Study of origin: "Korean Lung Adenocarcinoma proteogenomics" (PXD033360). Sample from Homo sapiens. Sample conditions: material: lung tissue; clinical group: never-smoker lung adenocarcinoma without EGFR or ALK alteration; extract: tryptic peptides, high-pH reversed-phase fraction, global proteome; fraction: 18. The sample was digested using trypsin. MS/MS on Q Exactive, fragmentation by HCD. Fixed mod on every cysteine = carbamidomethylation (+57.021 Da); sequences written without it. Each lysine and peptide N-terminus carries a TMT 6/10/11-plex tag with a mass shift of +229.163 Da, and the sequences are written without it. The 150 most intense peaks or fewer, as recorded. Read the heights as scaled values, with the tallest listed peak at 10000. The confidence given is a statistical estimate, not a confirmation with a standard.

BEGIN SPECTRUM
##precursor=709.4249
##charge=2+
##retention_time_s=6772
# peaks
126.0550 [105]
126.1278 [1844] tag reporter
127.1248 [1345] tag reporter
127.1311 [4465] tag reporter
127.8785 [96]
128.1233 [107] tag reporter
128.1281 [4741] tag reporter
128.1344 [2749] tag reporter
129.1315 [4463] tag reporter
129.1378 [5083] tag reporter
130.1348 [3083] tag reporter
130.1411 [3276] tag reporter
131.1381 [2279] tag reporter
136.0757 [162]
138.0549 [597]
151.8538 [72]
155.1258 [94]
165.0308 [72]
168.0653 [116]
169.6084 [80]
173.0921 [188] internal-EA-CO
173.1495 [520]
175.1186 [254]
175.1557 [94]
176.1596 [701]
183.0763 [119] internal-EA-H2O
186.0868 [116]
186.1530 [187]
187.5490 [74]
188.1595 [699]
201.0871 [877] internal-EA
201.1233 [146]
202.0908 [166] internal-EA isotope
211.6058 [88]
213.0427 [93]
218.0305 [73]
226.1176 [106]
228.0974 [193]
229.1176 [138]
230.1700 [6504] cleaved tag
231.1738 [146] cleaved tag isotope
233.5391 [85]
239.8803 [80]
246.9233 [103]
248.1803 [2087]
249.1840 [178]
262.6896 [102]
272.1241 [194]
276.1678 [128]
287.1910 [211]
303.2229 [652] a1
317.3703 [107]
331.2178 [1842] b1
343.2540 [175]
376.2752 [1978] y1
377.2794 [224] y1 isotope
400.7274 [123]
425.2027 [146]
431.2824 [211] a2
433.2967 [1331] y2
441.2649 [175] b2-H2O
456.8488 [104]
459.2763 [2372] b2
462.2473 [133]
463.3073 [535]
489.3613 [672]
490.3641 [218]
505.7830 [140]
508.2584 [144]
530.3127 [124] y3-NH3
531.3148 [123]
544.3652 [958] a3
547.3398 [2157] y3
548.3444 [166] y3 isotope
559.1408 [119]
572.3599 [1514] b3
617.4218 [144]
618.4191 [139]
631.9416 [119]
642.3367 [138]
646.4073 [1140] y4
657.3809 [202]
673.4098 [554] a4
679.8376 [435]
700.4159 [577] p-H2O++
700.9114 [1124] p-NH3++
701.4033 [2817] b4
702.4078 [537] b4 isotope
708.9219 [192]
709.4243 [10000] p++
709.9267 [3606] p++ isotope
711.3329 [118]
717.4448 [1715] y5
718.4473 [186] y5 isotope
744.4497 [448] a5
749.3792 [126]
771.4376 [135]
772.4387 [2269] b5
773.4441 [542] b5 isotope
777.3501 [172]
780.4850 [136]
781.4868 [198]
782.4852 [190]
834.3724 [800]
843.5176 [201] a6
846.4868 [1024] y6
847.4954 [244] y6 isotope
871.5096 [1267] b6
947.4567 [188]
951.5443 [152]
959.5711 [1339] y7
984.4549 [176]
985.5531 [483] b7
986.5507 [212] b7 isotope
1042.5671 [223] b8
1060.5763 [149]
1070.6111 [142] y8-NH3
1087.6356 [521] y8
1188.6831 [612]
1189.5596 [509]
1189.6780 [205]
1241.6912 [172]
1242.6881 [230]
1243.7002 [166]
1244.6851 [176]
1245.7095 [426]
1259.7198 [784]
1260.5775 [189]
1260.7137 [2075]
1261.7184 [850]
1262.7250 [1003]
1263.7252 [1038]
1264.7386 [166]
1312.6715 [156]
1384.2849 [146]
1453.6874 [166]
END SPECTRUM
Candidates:
1. TQLEAVNGK | firm, 99%
PTMs: only the fixed ones
Molecular formula: C56[13C]8H110N14[15N]2O19
Precursor error: +0.7 ppm
Matched intensity: 78%
Cleavages seen: 8 of 8
Protein match: Heat shock 70 kDa protein 12B (HSPA12B, Q96MM6)
Taxon: Homo sapiens